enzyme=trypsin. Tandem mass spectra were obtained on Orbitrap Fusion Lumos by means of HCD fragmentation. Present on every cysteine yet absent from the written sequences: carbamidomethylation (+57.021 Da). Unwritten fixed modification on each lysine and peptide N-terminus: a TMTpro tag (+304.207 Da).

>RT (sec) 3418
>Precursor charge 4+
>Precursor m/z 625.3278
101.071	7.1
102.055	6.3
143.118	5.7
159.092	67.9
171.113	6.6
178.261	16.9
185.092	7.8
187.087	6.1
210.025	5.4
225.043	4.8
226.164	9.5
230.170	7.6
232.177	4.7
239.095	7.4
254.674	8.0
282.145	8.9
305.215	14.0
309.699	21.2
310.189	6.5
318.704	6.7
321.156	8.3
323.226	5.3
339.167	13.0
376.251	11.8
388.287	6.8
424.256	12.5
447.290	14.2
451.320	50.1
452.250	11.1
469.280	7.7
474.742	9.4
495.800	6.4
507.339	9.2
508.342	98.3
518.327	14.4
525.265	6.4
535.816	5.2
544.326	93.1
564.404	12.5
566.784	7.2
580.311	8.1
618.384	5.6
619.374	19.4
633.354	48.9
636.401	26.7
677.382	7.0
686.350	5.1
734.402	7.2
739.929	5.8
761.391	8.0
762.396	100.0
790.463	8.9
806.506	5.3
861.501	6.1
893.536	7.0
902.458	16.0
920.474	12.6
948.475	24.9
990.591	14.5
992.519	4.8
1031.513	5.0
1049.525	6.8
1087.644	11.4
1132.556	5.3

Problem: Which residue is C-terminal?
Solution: It is lysine (K).

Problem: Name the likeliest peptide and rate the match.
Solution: AAADEWTTCTPPSGLQGK - almost certain, 99%

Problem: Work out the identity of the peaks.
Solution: {"y1": 451.32, "y1^2": 226.16, "y2": 508.34, "y2^2": 254.67, "y3": 636.40, "y3^2": 318.70, "y5": 806.51, "y6": 893.54, "y7": 990.59, "y7^2": 495.80, "y8": 1087.64, "y8^2": 544.33, "b1": 376.25, "b2": 447.29, "b3": 518.33, "b4": 633.35, "b5": 762.40, "b6": 948.48, "b7": 1049.53, "y3-NH3": 619.37, "y3-NH3^2": 310.19, "y8-NH3^2": 535.82, "b7-H2O": 1031.51, "b8-H2O": 1132.56, "a5": 734.40, "int. GL-CO": 143.12, "int. GL": 171.11, "int. PS": 185.09, "int. PPS": 282.15, "int. PPSG": 339.17, "int. PPSGL": 452.25, "int. PPSGLQ": 580.31, "Q immonium": 101.07, "E immonium": 102.06, "W immonium": 159.09, "tag ion": 305.22}